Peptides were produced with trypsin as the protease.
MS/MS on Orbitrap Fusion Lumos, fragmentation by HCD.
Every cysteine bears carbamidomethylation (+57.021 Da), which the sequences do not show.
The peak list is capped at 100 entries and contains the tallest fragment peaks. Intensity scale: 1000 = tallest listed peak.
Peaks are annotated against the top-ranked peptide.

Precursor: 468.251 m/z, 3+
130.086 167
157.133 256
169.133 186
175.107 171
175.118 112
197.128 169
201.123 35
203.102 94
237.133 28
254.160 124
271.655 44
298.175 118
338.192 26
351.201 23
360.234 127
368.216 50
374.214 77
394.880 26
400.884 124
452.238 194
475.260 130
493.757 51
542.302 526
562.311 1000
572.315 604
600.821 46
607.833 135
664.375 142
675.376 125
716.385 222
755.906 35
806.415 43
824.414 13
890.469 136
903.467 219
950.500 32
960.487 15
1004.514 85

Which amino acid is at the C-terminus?
Arginine (R)

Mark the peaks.
175.107 a2; 175.118 y1; 203.102 b2; 298.175 internal TPV; 338.192 y6^2; 360.234 y3; 400.884 y11^3; 452.238 y8^2; 475.260 y4; 493.757 y9-H2O^2; 600.821 y11^2; 675.376 y6; 806.415 y7; 903.467 y8; 1004.514 y9

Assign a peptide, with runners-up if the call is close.
  TTPVTPMTVDGKR - 99%